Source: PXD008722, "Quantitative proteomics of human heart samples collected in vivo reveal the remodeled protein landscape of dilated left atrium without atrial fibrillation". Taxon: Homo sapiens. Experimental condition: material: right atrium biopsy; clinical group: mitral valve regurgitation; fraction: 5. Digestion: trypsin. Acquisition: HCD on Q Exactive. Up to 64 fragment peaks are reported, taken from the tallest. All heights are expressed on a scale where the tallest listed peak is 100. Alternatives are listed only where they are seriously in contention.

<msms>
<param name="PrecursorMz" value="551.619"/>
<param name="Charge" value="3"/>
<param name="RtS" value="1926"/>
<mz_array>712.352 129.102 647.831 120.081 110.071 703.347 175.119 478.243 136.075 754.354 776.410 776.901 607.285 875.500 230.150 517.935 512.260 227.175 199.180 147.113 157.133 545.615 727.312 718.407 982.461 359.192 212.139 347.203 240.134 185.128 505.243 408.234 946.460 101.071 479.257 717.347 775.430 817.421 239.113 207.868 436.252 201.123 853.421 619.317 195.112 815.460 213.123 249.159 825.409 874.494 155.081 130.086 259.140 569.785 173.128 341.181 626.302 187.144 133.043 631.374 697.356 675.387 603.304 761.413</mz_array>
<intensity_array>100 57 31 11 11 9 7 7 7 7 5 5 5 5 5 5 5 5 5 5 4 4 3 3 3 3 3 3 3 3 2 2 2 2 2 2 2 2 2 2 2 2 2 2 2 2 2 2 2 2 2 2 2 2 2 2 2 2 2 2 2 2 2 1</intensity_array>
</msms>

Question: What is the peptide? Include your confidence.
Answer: TKEGVREVFEMATR [99%]

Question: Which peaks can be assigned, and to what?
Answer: 712.35 y12^2+, 647.83 y11^2+, 120.08 imm F, 703.35 y12-H2O^2+, 175.12 y1, 478.24 y4, 754.35 y6, 607.29 y5, 230.15 b2, 517.94 y13^3+, 545.62 parent-H2O^3+, 982.46 y8, 359.19 b3, 212.14 b2-H2O, 347.20 y3, 853.42 y7, 619.32 y10^2+, 213.12 b2-NH3, 259.14 y2-NH3, 569.79 y9^2+, 341.18 b3-H2O